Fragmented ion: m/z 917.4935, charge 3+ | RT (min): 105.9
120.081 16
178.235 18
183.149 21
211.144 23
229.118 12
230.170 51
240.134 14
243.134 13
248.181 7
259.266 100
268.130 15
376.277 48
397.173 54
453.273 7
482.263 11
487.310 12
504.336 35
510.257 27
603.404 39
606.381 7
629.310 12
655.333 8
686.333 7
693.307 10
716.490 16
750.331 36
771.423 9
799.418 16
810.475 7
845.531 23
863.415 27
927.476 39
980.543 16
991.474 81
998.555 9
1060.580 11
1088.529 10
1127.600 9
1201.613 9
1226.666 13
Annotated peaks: 376.28 (y1), 504.34 (y2), 603.40 (y3), 716.49 (y4), 845.53 (y5), 693.31 (b4), 750.33 (b5), 863.42 (b6), 991.47 (b7), 1088.53 (b8), 1201.61 (b9), 487.31 (y2-NH3), 629.31 (b4-CH4SO), 686.33 (b5-CH4SO), 799.42 (b6-CH4SO), 927.48 (b7-CH4SO), 183.15 (internal PL-CO), 211.14 (internal PL), 243.13 (internal IE), 453.27 (internal PLIE), 655.33 (internal PLIESD), 120.08 (imm F), 230.17 (tag ion)
Peptide call: (tmt)-M(ox)SNDGLQPLIESDFIEIVQK(tmt) (99%)
Modifications: a TMT 6/10/11-plex tag on the N-terminus, oxidation on M1 and a TMT 6/10/11-plex tag on K20
Precursor mass error: -1.0 ppm
Matched intensity: 62%
Bonds covered: 11 of 19
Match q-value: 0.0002
Observed mass: 2749.459 Da

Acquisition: Taxon: Bacillus subtilis PY79. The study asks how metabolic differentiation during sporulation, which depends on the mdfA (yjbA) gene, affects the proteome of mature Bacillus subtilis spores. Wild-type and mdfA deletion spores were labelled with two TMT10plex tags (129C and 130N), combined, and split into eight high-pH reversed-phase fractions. Sample details: strain: PY79; material: mature spores; extract: high pH reversed-phase peptide fraction; fraction: 4. Cleaved with trypsin. Analysis was carried out on Orbitrap Fusion.